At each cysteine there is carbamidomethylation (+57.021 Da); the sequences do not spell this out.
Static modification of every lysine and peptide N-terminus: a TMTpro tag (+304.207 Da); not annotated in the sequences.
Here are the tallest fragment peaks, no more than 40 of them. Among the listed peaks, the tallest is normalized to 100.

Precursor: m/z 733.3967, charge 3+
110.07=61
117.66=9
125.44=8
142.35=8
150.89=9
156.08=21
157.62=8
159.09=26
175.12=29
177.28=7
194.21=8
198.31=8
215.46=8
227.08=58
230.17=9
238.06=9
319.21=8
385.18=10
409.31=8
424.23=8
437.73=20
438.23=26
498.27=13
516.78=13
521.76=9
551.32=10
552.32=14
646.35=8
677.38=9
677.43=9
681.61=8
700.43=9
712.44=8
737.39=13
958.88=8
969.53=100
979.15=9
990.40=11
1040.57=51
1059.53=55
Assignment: M[Oxidation]VWHANVAPGDIVVVDR
Probability: 99%
Molecular formula: C92[13C]7H157N25[15N]2O27S | Cleavages seen: 8 of 16 | Neutral mass: 2197.168 Da | Residues the ladder does not order: M1-V2, A5-N6, P9-D11, I12-D16
Fragment ions:
110.07=61 = H immonium
117.66=9 = unassigned
125.44=8 = unassigned
142.35=8 = unassigned
150.89=9 = unassigned
156.08=21 = unassigned
157.62=8 = unassigned
159.09=26 = W immonium
175.12=29 = y1
177.28=7 = unassigned
194.21=8 = unassigned
198.31=8 = unassigned
215.46=8 = unassigned
227.08=58 = unassigned
230.17=9 = unassigned
238.06=9 = unassigned
319.21=8 = unassigned
385.18=10 = unassigned
409.31=8 = unassigned
424.23=8 = unassigned
437.73=20 = b4++
438.23=26 = unassigned
498.27=13 = unassigned
516.78=13 = unassigned
521.76=9 = unassigned
551.32=10 = b2
552.32=14 = unassigned
646.35=8 = unassigned
677.38=9 = unassigned
677.43=9 = unassigned
681.61=8 = unassigned
700.43=9 = y6
712.44=8 = unassigned
737.39=13 = b3
958.88=8 = unassigned
969.53=100 = y9
979.15=9 = unassigned
990.40=11 = unassigned
1040.57=51 = y10
1059.53=55 = b6

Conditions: The protease here was trypsin. The instrument used was Orbitrap Exploris 480. Fragments with a clear isotope pattern were recalculated as singly charged ions.